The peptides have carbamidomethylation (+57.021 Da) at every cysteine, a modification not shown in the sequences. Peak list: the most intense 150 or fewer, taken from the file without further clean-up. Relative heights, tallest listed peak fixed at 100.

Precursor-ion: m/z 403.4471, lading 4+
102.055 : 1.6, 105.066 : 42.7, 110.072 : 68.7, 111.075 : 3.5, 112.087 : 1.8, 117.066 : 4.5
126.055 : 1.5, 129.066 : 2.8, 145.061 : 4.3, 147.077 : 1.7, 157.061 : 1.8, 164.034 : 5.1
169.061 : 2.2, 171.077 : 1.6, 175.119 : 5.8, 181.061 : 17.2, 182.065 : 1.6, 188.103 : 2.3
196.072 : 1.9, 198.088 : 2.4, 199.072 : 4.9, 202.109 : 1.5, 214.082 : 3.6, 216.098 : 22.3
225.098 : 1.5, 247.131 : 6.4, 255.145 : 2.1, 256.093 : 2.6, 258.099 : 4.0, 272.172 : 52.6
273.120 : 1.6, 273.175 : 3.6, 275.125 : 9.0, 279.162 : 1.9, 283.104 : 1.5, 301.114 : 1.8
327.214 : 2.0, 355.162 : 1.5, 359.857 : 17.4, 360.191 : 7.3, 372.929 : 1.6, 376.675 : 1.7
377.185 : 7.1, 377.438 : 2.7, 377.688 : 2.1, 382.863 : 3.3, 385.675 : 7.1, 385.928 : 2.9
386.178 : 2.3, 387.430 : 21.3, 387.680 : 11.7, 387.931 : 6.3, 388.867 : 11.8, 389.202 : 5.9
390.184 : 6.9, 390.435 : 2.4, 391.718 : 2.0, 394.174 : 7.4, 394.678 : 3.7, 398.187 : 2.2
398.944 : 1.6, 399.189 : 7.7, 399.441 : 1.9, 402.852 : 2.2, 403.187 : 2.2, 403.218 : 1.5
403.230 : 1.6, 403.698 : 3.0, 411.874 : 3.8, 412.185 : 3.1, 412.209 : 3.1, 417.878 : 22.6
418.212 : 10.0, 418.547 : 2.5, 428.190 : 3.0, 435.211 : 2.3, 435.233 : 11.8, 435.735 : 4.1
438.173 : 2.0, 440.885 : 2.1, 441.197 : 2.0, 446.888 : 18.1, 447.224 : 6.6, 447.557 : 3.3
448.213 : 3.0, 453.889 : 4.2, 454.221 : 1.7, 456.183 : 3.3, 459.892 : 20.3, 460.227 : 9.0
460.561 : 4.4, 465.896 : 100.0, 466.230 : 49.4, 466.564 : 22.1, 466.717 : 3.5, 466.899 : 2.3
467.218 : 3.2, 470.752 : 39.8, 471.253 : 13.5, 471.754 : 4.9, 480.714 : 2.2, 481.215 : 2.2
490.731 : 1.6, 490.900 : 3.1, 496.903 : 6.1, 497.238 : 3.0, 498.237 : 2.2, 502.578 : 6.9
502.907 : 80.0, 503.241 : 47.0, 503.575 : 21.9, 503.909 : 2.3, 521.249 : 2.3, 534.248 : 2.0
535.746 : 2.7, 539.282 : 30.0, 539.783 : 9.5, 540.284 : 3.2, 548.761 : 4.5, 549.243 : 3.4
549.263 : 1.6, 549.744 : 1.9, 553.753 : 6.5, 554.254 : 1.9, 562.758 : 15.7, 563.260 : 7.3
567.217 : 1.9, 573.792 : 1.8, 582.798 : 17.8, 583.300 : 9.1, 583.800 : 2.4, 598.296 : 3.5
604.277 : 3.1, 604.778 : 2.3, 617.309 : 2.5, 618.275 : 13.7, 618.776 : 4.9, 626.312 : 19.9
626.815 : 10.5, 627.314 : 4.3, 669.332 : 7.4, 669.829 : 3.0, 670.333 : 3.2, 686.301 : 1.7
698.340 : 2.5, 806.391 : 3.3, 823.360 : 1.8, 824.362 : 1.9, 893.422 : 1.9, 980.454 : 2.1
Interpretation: SQGSSSHASRPQEPR
Confidence in the match: firm
Mods: none
Cleavages seen: 10 of 14
Protein's organism: Homo sapiens
Order not fixed by the main ion series: S1-Q2, R10-E13
Fragment matches: imm. E = 102.055, imm. H = 110.072, imm. H M+1 = 111.075, imm. R-17 = 112.087, int GS-28 = 117.066, int GS = 145.061, y1 = 175.119, a2 = 188.103, b2-18 = 198.088, b2-17 = 199.072, b2 = 216.098, int SH = 225.098, y2-17 = 255.145, b3-17 = 256.093, y2 = 272.172, b3 = 273.120, y2 M+1 = 273.175, int PQE = 355.162, y9^3 = 359.857, y9^3 M+1 = 360.191, y10^3 = 388.867, y10^3 M+1 = 389.202, y6^2 = 391.718, p-18^4 = 398.944, p-17^4 = 399.189, p-17^4 M+1 = 399.441, y11^3 = 417.878, y11^3 M+1 = 418.212, y11^3 M+2 = 418.547, y7^2 = 435.233, y7^2 M+1 = 435.735, y12^3 = 446.888, y12^3 M+1 = 447.224, y12^3 M+2 = 447.557, y13^3 = 465.896, y13^3 M+1 = 466.230, y13^3 M+2 = 466.564, y13^3 M+3 = 466.899, y8^2 = 470.752, y8^2 M+1 = 471.253, y8^2 M+2 = 471.754, y9^2 = 539.282, y9^2 M+1 = 539.783, y9^2 M+2 = 540.284, y10-18^2 = 573.792, y10^2 = 582.798, y10^2 M+1 = 583.300, y10^2 M+2 = 583.800, y11-18^2 = 617.309, y11^2 = 626.312, y11^2 M+1 = 626.815, y11^2 M+2 = 627.314, y13^2 = 698.340

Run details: Derived from Homo sapiens. Sample details: strain: U2OS; material: cells; method: Q Exactive HF; fraction: F5. The technique used to fragment the peptides was HCD.